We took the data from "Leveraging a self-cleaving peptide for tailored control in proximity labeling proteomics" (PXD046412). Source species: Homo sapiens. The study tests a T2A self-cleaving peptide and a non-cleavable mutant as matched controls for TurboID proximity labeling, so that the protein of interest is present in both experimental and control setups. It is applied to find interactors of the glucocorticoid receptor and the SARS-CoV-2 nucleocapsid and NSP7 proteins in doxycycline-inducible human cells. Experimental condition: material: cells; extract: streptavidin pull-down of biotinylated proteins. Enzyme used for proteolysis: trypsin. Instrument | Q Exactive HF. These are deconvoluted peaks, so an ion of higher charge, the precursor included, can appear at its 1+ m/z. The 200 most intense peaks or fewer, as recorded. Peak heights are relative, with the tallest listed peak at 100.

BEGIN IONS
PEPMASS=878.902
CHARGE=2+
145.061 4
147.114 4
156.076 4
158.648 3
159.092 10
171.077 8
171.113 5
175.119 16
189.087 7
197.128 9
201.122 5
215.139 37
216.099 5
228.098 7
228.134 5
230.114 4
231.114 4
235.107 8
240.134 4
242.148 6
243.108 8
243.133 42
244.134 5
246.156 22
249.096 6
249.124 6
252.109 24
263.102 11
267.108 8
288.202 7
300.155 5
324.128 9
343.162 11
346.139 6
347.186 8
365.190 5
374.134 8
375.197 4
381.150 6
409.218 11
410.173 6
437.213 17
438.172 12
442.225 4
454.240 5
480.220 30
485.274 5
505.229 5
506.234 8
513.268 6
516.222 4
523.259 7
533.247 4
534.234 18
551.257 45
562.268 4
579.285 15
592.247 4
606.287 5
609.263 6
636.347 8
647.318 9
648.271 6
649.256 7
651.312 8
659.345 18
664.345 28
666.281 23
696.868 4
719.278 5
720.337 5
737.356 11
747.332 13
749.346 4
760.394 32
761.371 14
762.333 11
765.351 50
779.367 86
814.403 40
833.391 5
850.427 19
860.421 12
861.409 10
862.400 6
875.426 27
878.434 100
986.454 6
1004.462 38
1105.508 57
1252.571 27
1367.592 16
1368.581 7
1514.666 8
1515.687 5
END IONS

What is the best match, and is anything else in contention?
LEFDFTEDTGNIEAR [0.99]

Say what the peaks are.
{"175.119": "y1", "246.156": "y2", "375.197": "y3", "659.345": "y6", "760.394": "y7", "875.426": "y8", "1004.462": "y9", "1105.508": "y10", "1252.571": "y11", "1367.592": "y12", "1514.666": "y13", "243.133": "b2", "505.229": "b4", "986.454": "y9-H2O", "215.139": "a2", "410.173": "internal FDF", "244.134": "b2 M+1"}

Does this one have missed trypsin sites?
The peptide contains none.

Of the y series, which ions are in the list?
y1, y2, y3, y6, y7, y8, y9, y10, y11, y12 and y13.

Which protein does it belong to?
Transforming acidic coiled-coil-containing protein 1 (TACC1, O75410), residues 320 to 334.